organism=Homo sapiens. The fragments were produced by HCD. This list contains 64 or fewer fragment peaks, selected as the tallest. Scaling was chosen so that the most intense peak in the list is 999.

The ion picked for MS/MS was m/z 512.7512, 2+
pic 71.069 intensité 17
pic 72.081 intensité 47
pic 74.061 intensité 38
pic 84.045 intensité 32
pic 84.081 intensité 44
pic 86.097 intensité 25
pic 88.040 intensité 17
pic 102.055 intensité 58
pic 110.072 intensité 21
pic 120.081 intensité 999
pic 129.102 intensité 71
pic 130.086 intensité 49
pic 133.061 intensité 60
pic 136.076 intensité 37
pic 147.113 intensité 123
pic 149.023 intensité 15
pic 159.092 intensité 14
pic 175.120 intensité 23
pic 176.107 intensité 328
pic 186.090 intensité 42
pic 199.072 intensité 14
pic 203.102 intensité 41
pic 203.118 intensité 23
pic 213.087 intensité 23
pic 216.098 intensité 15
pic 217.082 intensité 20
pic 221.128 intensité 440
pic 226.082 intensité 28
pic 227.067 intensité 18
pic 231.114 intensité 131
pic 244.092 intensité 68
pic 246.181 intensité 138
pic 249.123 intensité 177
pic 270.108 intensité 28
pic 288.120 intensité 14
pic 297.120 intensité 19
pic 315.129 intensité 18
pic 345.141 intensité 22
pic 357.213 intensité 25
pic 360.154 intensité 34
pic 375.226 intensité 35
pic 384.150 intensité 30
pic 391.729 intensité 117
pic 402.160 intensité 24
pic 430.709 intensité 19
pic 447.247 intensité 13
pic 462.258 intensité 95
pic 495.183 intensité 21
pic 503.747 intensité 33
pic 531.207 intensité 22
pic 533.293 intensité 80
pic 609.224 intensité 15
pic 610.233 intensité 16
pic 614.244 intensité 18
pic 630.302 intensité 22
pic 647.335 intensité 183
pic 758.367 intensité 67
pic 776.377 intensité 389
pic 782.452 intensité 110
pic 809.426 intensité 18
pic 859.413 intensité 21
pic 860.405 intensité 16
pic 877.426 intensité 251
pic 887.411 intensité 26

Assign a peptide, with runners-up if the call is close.
FTENASEVK
Certainty: firm, 99%

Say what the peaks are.
72.081: immonium V
74.061: immonium T
84.045: immonium E-18
84.081: immonium K-17
102.055: immonium E
120.081: immonium F
129.102: y1-18
130.086: y1-17
147.113: y1
199.072: SE-18 internal
216.098: EN-28 internal
217.082: SE internal
221.128: a2
226.082: EN-18 internal
231.114: b2-18
244.092: EN internal
246.181: y2
249.123: b2
270.108: ASE-18 internal
288.120: ASE internal
297.120: ENA-18 internal
315.129: ENA internal
345.141: TEN internal
357.213: y3-18
360.154: b3-18
375.226: y3
402.160: ENAS internal
462.258: y4
503.747: precursor-18^2
533.293: y5
647.335: y6
758.367: y7-18
776.377: y7
859.413: y8-18
860.405: y8-17
877.426: y8

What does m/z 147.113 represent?
The peak at m/z 147.113 is y1: the last residue (K), charge 1+.

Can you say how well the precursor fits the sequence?
Calculation gives m/z 512.7509, hence an error of +0.5 ppm.